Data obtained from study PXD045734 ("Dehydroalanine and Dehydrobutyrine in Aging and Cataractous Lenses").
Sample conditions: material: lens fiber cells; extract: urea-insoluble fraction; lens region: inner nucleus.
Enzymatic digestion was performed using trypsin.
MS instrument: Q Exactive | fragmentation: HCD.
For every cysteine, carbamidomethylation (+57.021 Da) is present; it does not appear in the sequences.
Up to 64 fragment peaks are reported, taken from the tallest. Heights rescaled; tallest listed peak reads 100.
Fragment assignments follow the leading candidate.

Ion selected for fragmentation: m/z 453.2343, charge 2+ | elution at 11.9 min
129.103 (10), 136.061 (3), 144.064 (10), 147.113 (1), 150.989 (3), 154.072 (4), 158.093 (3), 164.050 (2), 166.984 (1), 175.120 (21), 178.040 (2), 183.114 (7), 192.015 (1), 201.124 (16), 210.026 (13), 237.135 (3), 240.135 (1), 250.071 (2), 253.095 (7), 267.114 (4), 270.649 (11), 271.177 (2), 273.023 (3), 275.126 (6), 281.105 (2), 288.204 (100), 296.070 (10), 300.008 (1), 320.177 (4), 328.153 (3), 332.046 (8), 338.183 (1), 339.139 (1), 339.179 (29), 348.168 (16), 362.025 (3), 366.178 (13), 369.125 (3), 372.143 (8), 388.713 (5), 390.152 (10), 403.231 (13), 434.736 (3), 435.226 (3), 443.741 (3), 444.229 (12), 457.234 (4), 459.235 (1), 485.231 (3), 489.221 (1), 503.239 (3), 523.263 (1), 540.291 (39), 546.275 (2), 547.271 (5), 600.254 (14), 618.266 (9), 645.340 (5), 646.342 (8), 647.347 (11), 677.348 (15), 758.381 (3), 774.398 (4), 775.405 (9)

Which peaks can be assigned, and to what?
158.093	y1-17
175.120	y1
201.124	a2
237.135	int(VH)
253.095	int(HD)
270.649	y4^2
271.177	y2-17
275.126	int(HH)
288.204	y2
338.183	a3
339.179	y5^2
348.168	b3-18
366.178	b3
388.713	y6^2
390.152	int(HHD)
403.231	y3
444.229	parent-18^2
485.231	b4-18
489.221	int(VHHD)
503.239	b4
523.263	y4-17
540.291	y4
600.254	b5-18
618.266	b5
677.348	y5

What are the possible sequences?
EVHHDIR, 0.99

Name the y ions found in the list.
y1, y2, y3, y4, y5 and y6.